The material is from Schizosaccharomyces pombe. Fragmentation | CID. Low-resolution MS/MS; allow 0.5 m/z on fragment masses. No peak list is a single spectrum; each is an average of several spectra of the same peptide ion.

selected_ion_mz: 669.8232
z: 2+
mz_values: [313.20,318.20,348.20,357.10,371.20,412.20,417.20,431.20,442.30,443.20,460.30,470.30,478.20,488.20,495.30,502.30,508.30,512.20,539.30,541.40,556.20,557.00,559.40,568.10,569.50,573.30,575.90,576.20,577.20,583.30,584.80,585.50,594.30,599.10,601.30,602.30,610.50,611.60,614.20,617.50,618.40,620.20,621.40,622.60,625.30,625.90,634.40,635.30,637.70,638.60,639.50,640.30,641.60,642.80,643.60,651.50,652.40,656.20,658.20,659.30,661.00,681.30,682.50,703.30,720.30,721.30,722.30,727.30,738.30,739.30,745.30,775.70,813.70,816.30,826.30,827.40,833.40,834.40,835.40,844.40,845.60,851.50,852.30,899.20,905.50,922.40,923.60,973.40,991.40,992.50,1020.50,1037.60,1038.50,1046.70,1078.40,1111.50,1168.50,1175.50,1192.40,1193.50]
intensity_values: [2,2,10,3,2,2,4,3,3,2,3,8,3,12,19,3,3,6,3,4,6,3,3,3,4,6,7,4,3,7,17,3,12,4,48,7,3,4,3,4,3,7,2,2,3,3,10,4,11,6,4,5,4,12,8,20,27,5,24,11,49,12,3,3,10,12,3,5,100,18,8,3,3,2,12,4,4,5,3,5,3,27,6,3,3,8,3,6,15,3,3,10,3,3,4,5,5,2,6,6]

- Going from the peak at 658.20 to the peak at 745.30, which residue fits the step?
  A difference of 87.10 is observed; it matches serine (S), residue mass 87.03.

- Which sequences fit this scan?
  AVMDALGSVM(ox)SNK, very high

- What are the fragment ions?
  y3 348.20
y4 495.30
y5 594.30
y6 681.30
y7 738.30
y8 851.50
y9 922.40
y10 1037.60
y11 1168.50
y11++ 584.80
y12++ 634.40
b4 417.20
b5 488.20
b6 601.30
b7 658.20
b8 745.30
b9 844.40
b10 991.40
b11 1078.40
y4-NH3 478.20
y7-H2O 720.30
y7-NH3 721.30
y8-H2O 833.40
y8-NH3 834.40
y10-NH3 1020.50
b6-H2O 583.30
b7-H2O 640.30
b8-H2O 727.30
b9-H2O 826.30
b10-H2O 973.40
b12-NH3 1175.50
a5 460.30
parent-H2O++ 661.00
b6 iso1 602.30
b7 iso1 659.30
y7-NH3 iso1 722.30
y7 iso1 739.30
b9-H2O iso1 827.40
y8-NH3 iso1 835.40
b9 iso1 845.60
y9 iso1 923.60
b10 iso1 992.50
y10 iso1 1038.50